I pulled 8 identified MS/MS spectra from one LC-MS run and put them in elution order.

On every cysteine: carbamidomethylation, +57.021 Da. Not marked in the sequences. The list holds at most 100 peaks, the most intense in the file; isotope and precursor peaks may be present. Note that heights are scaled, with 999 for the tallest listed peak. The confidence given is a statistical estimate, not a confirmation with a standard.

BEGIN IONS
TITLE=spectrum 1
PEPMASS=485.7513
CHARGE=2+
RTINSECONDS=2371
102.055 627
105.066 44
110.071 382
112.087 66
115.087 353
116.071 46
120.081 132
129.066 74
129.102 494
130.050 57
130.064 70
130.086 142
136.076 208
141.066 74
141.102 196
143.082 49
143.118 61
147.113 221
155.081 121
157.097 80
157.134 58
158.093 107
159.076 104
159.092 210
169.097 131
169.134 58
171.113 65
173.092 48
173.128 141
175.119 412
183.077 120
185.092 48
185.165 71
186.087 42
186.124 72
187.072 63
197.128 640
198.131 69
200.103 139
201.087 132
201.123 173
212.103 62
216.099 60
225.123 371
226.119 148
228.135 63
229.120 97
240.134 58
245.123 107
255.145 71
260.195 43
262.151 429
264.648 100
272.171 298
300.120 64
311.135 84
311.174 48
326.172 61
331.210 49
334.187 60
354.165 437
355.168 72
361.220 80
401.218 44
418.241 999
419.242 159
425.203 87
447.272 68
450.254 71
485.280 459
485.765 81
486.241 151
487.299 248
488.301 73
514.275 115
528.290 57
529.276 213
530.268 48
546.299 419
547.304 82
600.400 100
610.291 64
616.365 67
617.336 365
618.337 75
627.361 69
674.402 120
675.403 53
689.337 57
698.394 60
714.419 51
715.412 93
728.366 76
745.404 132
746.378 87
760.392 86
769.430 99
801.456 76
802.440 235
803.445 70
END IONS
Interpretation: (-17.03)-QLEAQGVSR 99%
PTMs: cyclisation to pyroglutamate on the N-terminus
Molecular formula: C40H67N13O15
Matched intensity: 43%
Peak annotations: immonium E at 102.06 | immonium R-NH3 at 112.09 | y_1-NH3 at 158.09 | y_1 at 175.12 | a_2 at 197.13 | a_2 isotope at 198.13 | b_2 at 225.12 | y_2-NH3 at 245.12 | y_2 at 262.15 | y_5-H2O++ at 264.65 | a_3 at 326.17 | b_3 at 354.17 | b_3 isotope at 355.17 | y_3 at 361.22 | y_4-NH3 at 401.22 | y_4 at 418.24 | y_4 isotope at 419.24 | b_4 at 425.20 | y_5-H2O at 528.29 | y_5-NH3 at 529.28 | y_5 at 546.30 | y_5 isotope at 547.30 | y_6 at 617.34 | y_6 isotope at 618.34 | y_7-H2O at 728.37 | y_7 at 746.38

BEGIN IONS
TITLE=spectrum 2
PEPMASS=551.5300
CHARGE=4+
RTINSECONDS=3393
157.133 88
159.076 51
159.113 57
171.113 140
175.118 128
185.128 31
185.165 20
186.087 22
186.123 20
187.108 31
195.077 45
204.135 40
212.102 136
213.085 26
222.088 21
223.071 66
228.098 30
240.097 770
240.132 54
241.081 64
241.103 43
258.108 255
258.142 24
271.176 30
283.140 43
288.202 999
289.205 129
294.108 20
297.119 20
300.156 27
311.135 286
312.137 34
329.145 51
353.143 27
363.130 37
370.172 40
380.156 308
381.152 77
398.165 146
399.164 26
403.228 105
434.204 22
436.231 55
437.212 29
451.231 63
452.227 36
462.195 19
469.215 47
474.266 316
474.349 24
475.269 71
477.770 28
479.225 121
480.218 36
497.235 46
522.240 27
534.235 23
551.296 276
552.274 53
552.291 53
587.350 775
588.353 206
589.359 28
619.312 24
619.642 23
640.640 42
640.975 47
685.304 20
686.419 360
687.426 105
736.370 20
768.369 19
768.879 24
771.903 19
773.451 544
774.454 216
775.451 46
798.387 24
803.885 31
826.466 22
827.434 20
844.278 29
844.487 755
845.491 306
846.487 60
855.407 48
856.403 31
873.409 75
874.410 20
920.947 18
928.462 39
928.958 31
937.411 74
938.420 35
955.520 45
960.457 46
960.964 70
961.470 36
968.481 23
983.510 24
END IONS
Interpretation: VALGGAQAHYGIKPDM(+15.99)TCLGK 90%
PTMs: oxidation on M16
Molecular formula: C95H155N27O29S2
Matched intensity: 10%
Peak annotations: y_3++ at 159.11 | b_2 at 171.11 | y_2-H2O at 186.12 | y_2-NH3 at 187.11 | y_2 at 204.14 | y_8-CH4SO++ at 437.21 | y_8++ at 469.22 | y_18+++ at 640.64 | y_18+++ isotope at 640.98 | y_13-CH4SO++ at 736.37 | y_13++ at 768.37 | y_14++ at 803.89 | b_17-NH3++ at 855.41 | y_8-CH4SO at 873.41 | y_8-CH4SO isotope at 874.41 | y_18-CH4SO++ at 928.46 | y_18-CH4SO++ isotope at 928.96 | y_8 at 937.41 | y_8 isotope at 938.42 | y_18++ at 960.46 | y_18++ isotope at 960.96 | y_18++ 2nd isotope at 961.47 | b_10 at 968.48
Likely co-fragmented peptide: EQASVIADIR/2 at m/z 551.30, with y_1 at 175.12 | b_2 at 258.11 | y_2 at 288.20 | b_3 at 329.15 | y_3 at 403.23 | y_4 at 474.27 | y_5 at 587.35 | y_6 at 686.42 | y_7 at 773.45 | y_8 at 844.49

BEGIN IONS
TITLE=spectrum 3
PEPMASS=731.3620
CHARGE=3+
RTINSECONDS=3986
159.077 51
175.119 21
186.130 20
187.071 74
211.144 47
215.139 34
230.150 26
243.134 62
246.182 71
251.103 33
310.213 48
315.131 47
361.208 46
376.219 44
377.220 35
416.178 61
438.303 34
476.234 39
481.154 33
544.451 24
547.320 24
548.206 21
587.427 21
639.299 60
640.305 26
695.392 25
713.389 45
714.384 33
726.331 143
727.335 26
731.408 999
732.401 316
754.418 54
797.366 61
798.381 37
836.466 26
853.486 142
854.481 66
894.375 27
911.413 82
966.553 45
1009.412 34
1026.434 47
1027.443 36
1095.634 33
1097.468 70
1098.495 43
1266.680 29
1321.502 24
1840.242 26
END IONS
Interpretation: ADQTKPLVLEADNASYDDVK 99%
PTMs: none
Molecular formula: C94H150N24O36
Matched intensity: 45%
Peak annotations: a_2 at 159.08 | b_2 at 187.07 | int(PL) at 211.14 | int(LE-CO) at 215.14 | int(TK) at 230.15 | int(LE) at 243.13 | y_2 at 246.18 | int(SY) at 251.10 | int(PLV) at 310.21 | b_3 at 315.13 | y_3 at 361.21 | b_4 at 416.18 | y_4 at 476.23 | int(SYDD) at 481.15 | y_5 at 639.30 | y_5 isotope at 640.31 | y_6 at 726.33 | y_6 isotope at 727.34 | b_7 at 754.42 | y_7 at 797.37 | b_8-NH3 at 836.47 | b_8 at 853.49 | y_8-NH3 at 894.38 | y_8 at 911.41 | b_9 at 966.55 | y_9-NH3 at 1009.41 | y_9 at 1026.43 | y_9 isotope at 1027.44 | y_10 at 1097.47

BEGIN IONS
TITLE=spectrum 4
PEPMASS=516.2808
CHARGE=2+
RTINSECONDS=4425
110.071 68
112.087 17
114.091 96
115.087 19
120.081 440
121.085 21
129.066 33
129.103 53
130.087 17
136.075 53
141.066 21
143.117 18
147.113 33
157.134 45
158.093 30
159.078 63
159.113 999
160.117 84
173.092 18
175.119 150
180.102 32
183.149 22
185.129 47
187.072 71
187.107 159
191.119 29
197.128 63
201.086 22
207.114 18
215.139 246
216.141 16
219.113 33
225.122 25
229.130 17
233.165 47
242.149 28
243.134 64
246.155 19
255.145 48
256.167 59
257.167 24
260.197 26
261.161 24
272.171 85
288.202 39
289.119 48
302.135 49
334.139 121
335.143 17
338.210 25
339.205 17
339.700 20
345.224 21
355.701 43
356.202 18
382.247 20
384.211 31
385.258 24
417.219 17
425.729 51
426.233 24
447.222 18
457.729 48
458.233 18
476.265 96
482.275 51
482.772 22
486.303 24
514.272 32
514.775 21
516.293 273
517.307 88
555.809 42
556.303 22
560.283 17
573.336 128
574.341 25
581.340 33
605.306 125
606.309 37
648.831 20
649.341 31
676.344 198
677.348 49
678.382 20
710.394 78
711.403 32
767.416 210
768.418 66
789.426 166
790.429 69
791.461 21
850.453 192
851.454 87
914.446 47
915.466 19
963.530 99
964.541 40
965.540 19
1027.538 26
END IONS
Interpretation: EILAEMVAR 99%
PTMs: none
Molecular formula: C44H78N12O14S
Matched intensity: 20%
Peak annotations: immonium R-NH3 at 112.09 | y_1-NH3 at 158.09 | y_1 at 175.12 | a_2 at 215.14 | a_2 isotope at 216.14 | b_2-H2O at 225.12 | y_2-NH3 at 229.13 | b_2 at 243.13 | y_2 at 246.16 | b_3-H2O at 338.21 | y_3 at 345.22 | y_4 at 476.27 | y_5 at 605.31 | y_5 isotope at 606.31 | y_6 at 676.34 | y_6 isotope at 677.35 | y_7 at 789.43 | y_7 isotope at 790.43
Likely co-fragmented peptide: SVDAFLM(+15.99)GHSTLPR/3 at m/z 516.26, with b_2 at 187.11 | y_2 at 272.17 | b_3 at 302.14 | y_3 at 385.26 | y_4 at 486.30 | y_5 at 573.34 | y_6 at 710.39 | y_7 at 767.42 | y_8 at 914.45 | y_9 at 1027.54

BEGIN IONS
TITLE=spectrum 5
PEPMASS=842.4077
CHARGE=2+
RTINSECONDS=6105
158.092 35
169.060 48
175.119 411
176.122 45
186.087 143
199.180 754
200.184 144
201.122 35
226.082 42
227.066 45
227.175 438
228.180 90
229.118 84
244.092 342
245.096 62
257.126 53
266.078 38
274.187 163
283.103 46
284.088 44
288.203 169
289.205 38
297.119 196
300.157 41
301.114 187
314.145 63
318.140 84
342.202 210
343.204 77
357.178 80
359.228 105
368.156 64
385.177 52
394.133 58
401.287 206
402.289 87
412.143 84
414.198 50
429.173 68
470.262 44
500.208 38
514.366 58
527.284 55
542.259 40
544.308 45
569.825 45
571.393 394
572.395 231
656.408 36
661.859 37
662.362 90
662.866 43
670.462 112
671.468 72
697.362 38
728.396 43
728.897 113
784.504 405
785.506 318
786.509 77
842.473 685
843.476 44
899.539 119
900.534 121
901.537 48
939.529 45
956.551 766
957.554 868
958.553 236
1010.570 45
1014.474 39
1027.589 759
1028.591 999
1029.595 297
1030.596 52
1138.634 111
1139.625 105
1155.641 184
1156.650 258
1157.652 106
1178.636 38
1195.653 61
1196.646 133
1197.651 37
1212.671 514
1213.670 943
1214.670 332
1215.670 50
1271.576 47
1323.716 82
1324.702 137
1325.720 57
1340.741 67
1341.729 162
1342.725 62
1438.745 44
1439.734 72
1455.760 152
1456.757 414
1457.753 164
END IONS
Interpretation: GEIIDAADAMPYYVR 90%
PTMs: none
Molecular formula: C75H114N18O24S
Matched intensity: 5%
Peak annotations: y_1-NH3 at 158.09 | b_2-H2O at 169.06 | y_1 at 175.12 | y_1 isotope at 176.12 | y_2 at 274.19 | b_3 at 300.16 | y_5 at 697.36 | y_8 at 1014.47 | y_11 at 1271.58

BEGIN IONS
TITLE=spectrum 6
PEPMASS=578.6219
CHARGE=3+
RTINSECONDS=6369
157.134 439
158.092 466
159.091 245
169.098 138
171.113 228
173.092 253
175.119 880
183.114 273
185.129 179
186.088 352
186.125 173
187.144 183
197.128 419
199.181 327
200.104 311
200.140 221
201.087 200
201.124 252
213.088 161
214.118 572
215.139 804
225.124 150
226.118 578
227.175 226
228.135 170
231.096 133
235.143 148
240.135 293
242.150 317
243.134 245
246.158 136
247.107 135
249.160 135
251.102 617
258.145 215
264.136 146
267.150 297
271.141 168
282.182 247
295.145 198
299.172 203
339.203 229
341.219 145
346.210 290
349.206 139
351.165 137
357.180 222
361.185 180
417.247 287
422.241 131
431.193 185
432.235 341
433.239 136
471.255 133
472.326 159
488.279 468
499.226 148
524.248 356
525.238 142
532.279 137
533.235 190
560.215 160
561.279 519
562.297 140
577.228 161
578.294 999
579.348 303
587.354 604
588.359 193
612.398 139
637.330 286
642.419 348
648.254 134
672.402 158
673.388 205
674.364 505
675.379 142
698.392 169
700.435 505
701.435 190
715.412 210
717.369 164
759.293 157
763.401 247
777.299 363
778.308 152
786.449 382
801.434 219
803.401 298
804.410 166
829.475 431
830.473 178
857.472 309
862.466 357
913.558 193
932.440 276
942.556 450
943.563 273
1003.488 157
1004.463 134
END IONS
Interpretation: QYPQITAEELEAWR 99%
PTMs: none
Molecular formula: C78H116N20O25
Matched intensity: 17%
Peak annotations: y_1-NH3 at 158.09 | immonium W at 159.09 | y_1 at 175.12 | a_2 at 264.14 | a_3 at 361.19 | y_3 at 432.24 | y_3 isotope at 433.24 | b_4-H2O at 499.23 | y_4 at 561.28 | y_5 at 674.36 | y_6 at 803.40 | y_6 isotope at 804.41 | y_7 at 932.44 | y_8 at 1003.49

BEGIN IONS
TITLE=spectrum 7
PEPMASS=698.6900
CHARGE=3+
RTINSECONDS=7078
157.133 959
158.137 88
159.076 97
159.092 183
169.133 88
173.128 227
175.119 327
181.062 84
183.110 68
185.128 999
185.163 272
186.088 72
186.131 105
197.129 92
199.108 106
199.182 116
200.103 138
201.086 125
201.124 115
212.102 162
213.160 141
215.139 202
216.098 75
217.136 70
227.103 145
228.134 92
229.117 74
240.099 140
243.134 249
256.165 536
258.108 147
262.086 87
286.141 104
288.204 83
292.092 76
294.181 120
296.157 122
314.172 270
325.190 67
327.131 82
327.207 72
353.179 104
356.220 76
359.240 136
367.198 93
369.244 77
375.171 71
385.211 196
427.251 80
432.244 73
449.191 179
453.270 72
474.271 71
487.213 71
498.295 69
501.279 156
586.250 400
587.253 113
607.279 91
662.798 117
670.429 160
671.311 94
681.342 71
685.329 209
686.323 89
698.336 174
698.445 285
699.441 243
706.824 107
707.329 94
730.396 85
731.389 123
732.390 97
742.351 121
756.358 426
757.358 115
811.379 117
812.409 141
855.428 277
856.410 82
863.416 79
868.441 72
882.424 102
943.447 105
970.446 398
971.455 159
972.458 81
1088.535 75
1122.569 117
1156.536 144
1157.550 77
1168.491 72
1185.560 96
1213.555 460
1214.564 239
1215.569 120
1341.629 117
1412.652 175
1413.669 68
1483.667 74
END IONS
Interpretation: AIALELAAQGWDVAVHCNR 99%
PTMs: only the fixed ones
Molecular formula: C91H144N28O27S
Matched intensity: 58%
Peak annotations: a_2 at 157.13 | a_2 isotope at 158.14 | immonium W at 159.09 | y_1 at 175.12 | b_2 at 185.13 | int(QG) at 186.09 | b_2 isotope at 186.13 | int(AQ) at 200.10 | int(LE-CO) at 215.14 | int(LE) at 243.13 | b_3 at 256.17 | int(DVA) at 286.14 | int(ALE) at 314.17 | int(LEL) at 356.22 | b_4 at 369.24 | int(ELAA) at 385.21 | y_3 at 449.19 | b_5 at 498.30 | y_4 at 586.25 | y_4 isotope at 587.25 | y_10++ at 607.28 | y_11-NH3++ at 662.80 | y_11++ at 671.31 | y_5 at 685.33 | y_12++ at 706.82 | y_12++ isotope at 707.33 | y_13++ at 742.35 | y_6 at 756.36 | y_6 isotope at 757.36 | y_7 at 855.43 | y_15++ at 863.42 | y_8 at 970.45 | y_8 isotope at 971.46 | y_8 2nd isotope at 972.46 | y_9 at 1156.54 | y_10 at 1213.56 | y_10 isotope at 1214.56 | y_10 2nd isotope at 1215.57 | y_11 at 1341.63 | y_12 at 1412.65 | y_13 at 1483.67

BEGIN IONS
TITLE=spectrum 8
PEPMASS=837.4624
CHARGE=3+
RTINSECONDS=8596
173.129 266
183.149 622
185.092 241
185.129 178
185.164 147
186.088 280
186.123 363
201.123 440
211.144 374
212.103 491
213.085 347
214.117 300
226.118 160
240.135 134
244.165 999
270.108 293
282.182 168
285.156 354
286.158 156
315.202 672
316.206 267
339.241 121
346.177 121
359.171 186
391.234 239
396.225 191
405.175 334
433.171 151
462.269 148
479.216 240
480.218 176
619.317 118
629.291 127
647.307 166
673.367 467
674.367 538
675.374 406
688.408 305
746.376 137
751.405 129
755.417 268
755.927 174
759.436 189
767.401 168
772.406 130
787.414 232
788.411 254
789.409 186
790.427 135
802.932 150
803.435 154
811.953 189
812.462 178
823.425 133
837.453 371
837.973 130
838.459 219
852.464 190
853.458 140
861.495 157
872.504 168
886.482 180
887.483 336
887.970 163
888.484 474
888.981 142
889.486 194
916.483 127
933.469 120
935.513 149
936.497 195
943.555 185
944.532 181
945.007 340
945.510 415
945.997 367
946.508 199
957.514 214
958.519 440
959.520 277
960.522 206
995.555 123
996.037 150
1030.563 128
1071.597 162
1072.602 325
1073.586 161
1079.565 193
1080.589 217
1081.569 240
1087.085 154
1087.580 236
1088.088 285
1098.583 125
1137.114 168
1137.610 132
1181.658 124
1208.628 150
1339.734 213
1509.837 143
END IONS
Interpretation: AAPDGYTLVLGISATHAIAPSIFPK 99%
PTMs: none
Molecular formula: C117H184N28O33
Matched intensity: 16%
Peak annotations: b_3 at 240.14 | y_2 at 244.17 | y_3 at 391.23 | y_6 at 688.41 | y_15++ at 755.42 | y_7 at 759.44 | y_16++ at 811.95 | y_16++ isotope at 812.46 | prec+++ at 837.45 | y_17++ at 861.50 | y_9 at 943.56 | y_11 at 1181.66 | y_13 at 1339.73 | y_15 at 1509.84

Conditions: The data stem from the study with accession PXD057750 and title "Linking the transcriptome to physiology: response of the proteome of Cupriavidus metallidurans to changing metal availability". Material from Cupriavidus metallidurans CH34 was analysed. Cupriavidus metallidurans CH34 and its plasmid-free derivative AE104 were challenged with a toxic metal mix or starved of metals with EDTA and compared with untreated controls. Label-free bottom-up proteomics measured the proteome changes after 3 hours (1.5 cell duplications), in soluble and membrane fractions. The sample: medium: Tris-buffered mineral salt medium with sodium gluconate. Protein cleavage by trypsin. The peptide ions were fragmented by HCD; the mass spectrometer was Orbitrap Exploris 480.